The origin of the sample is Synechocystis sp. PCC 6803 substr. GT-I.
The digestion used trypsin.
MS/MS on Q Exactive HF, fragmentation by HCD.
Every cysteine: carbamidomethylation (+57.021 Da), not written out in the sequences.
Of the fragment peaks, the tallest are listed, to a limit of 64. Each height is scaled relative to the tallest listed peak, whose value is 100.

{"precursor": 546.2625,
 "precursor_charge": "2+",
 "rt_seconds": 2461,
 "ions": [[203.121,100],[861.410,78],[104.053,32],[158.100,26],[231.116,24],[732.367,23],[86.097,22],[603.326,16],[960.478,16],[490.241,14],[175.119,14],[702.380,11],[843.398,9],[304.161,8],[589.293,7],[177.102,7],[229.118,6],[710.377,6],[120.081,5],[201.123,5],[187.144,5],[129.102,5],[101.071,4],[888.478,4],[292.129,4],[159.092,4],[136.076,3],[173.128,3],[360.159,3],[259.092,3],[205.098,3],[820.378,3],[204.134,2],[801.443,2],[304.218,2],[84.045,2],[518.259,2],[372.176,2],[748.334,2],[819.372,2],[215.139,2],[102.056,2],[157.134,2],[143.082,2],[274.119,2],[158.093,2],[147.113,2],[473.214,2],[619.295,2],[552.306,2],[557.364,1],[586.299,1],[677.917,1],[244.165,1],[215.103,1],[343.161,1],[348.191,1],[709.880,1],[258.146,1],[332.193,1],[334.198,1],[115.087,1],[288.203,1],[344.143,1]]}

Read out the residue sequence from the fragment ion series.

The precursor has m/z 546.2625 and charge 2+, which gives a neutral mass of 1090.510 Da.

Reading from the C-terminal end, the y series starts at water plus a proton (19.018):
y1 175.119: +156.101 = R
y2 304.161: +129.042 = E
y3 490.241: +186.080 = W
y4 603.326: +113.085 = L/I
y5 732.367: +129.041 = E
y6 861.410: +129.043 = E
y7 960.478: +99.068 = V
From the last y ion up to MH+: 131.04 = M

b series, N-terminal residue first, counted from a proton (1.007):
b2 231.116: +230.109 = possibly E + T, or M + V (order not shown)
b3 360.159: +129.043 = E

The matched peptide reads MVEELWER and has a calculated mass of 1090.512 Da. Telling L from I takes more than these masses.

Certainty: very high
Assigned peaks: y1 +R = 175.119, y2 +E = 304.161, y3 +W = 490.241, y4 +L = 603.326, y5 +E = 732.367, y6 +E = 861.410, y7 +V = 960.478, b2 +MV = 231.116, b3 +E = 360.159, y1-NH3 = 158.093, y3-NH3 = 473.214, y4-NH3 = 586.299, y6-H2O = 843.398, a2 = 203.121, int. VE-CO = 201.123, int. VE = 229.118, int. EE = 259.092, int. EEL = 372.176, E-H2O immonium = 84.045, L/I immonium = 86.097, E immonium = 102.056, M immonium = 104.053, W immonium = 159.092
Probable co-eluting peptide: GFSVIADEVR [z=2] - b2 = 205.098, b3 = 292.129, y4 = 518.259, y5 = 589.293, y6 = 702.380, y7 = 801.443, y8 = 888.478